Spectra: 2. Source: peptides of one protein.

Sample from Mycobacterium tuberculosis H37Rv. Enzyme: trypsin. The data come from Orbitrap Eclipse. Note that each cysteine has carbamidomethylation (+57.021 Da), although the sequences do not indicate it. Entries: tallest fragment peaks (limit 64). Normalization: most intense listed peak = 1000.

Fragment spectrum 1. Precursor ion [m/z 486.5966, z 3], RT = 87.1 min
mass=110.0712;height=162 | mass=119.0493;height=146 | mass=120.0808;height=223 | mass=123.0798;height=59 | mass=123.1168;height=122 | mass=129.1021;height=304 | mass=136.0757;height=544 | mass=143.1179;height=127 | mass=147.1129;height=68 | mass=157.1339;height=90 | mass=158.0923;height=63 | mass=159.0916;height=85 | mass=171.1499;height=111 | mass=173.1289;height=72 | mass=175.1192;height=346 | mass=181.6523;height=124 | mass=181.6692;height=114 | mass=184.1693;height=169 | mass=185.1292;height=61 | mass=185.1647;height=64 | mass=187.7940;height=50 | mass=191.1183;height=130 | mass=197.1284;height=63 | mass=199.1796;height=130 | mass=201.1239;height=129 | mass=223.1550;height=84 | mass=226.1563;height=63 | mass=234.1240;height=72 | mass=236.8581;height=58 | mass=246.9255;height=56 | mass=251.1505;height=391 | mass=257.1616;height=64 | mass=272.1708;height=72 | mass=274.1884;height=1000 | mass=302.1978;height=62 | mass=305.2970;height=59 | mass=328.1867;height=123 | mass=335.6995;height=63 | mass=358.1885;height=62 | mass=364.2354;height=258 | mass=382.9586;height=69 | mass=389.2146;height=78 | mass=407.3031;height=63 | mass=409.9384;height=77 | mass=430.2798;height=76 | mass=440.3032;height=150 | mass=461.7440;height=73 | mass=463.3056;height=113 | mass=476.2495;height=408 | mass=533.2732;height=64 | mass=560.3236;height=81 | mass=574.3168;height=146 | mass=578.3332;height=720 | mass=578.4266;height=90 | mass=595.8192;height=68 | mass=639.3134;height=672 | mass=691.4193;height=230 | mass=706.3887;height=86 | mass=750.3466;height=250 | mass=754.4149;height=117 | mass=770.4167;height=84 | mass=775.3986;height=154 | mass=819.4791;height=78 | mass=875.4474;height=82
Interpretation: LHLVDLQYSDVR
Match probability: 0.99
Ion assignments:
| m/z | ion |
|---|---|
| 175.1192 | y1 |
| 274.1884 | y2 |
| 389.2146 | y3 |
| 476.2495 | y4 |
| 639.3134 | y5 |
| 251.1505 | b2 |
| 364.2354 | b3 |
| 463.3056 | b4 |
| 578.3332 | b5 |
| 691.4193 | b6 |
| 819.4791 | b7 |
| 158.0923 | y1-NH3 |
| 257.1616 | y2-NH3 |
| 750.3466 | y6-NH3 |
| 560.3236 | b5-H2O |
| 223.1550 | a2 |
| 328.1867 | int LVD |
| 110.0712 | immonium H |
| 136.0757 | immonium Y |

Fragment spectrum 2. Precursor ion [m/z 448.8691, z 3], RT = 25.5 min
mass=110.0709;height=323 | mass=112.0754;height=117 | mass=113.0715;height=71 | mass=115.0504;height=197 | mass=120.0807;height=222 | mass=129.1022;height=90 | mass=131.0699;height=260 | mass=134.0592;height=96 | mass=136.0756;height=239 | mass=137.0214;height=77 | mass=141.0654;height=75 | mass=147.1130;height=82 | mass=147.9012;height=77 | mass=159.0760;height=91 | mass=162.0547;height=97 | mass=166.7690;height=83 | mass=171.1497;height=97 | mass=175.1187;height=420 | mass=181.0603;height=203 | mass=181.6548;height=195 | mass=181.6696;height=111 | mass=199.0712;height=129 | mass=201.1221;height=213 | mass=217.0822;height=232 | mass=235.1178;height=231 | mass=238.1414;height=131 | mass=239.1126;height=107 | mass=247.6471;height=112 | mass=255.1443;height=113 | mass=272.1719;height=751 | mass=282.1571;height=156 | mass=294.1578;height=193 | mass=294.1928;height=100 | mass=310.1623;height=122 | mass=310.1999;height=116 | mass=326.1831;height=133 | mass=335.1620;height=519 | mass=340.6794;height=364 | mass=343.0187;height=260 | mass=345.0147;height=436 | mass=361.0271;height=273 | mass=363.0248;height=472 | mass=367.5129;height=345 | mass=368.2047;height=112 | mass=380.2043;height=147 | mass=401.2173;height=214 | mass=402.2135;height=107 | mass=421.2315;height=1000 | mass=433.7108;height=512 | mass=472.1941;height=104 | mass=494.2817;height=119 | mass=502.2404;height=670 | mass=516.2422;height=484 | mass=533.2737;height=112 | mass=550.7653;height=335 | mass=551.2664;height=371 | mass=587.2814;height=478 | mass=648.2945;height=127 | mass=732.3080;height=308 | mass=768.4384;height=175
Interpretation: DEPHADADRYR
Match probability: 0.99
Ion assignments:
| m/z | ion |
|---|---|
| 175.1187 | y1 |
| 494.2817 | y3 |
| 247.6471 | y3²⁺ |
| 340.6794 | y5²⁺ |
| 433.7108 | y7²⁺ |
| 502.2404 | y8²⁺ |
| 335.1620 | y8³⁺ |
| 550.7653 | y9²⁺ |
| 367.5129 | y9³⁺ |
| 217.0822 | a2 |
| 110.0709 | immonium H |
| 136.0756 | immonium Y |
| 551.2664 | y9²⁺ isotope |

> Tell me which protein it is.
Pup deamidase/depupylase (dop, P9WNU9).

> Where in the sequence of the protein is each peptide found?
DEPHADADRYR (229-239), LHLVDLQYSDVR (388-399).

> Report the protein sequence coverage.
Residues covered: 23; residues in the protein: 505; coverage: 5%.